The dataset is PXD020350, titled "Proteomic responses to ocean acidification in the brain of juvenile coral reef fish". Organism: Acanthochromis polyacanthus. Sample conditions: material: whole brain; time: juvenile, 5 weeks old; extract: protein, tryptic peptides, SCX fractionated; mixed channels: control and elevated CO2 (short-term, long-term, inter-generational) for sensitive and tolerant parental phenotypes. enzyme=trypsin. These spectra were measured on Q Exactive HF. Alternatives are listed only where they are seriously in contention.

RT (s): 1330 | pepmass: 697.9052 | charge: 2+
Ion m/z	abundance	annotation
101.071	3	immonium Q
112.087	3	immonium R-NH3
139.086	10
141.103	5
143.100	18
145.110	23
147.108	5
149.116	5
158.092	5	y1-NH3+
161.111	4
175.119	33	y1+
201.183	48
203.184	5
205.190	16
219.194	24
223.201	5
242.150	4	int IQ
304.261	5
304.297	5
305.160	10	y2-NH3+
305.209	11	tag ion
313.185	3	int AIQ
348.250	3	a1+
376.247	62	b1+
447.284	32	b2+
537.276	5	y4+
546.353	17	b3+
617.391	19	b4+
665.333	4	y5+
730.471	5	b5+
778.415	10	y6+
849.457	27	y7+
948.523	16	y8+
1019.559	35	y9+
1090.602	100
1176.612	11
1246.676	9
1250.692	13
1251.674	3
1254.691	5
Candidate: (itraq8)-AAVAIQSQFR
P(correct): 99%
Molecular formula: C55[13C]7H103N18[15N]O17
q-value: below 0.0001
Measured neutral mass: 1393.796 Da
Order not fixed by the main ion series: S7-F9